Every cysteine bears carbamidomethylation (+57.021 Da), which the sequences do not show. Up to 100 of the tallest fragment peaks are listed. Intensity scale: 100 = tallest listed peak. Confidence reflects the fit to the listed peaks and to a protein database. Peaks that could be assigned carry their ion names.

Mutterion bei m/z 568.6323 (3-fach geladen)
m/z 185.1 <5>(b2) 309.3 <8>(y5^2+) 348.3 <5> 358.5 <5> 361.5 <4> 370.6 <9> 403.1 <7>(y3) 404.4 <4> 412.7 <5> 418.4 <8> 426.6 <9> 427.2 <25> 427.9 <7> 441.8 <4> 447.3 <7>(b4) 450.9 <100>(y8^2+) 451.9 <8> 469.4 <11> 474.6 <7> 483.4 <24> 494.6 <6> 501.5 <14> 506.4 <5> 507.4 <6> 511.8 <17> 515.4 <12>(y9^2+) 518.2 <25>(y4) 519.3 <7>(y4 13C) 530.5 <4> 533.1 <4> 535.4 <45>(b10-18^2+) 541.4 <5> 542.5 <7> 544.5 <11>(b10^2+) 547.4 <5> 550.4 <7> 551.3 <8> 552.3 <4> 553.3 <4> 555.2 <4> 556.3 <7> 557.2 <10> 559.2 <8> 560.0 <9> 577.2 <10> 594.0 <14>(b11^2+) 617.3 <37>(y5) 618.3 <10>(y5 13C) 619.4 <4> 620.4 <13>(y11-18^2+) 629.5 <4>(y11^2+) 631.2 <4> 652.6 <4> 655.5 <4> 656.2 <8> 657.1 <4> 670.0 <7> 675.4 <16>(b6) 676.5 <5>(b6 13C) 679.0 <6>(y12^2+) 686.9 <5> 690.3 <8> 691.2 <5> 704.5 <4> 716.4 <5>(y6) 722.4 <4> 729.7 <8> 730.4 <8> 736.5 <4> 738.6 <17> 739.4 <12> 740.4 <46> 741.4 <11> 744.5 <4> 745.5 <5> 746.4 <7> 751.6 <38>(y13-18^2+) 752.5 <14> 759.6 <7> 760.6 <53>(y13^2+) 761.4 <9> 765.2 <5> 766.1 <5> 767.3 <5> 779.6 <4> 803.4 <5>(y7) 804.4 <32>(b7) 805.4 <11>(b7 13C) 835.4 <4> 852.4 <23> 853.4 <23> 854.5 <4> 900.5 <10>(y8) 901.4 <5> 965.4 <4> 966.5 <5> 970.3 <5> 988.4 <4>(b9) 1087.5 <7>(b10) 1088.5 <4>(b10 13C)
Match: AIYVDLEPSVVDEVR
Assignment confidence: almost certain, 99%
Explained intensity: 47%; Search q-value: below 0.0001; Taxon: Magallana gigas; Measured neutral mass: 1702.875 Da; Order not fixed by the main ion series: A1-I2, D5-L6, E13-R15

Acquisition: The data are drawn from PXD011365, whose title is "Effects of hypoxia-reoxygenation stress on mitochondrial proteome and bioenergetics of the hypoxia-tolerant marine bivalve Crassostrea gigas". This one is from Magallana gigas. Sample details: material: gill mitochondria; extract: phosphoprotein-enriched mitochondrial proteins. Digest: trypsin. Method used for fragmentation: CID. Fragment masses are of low resolution, good to about 0.5 m/z.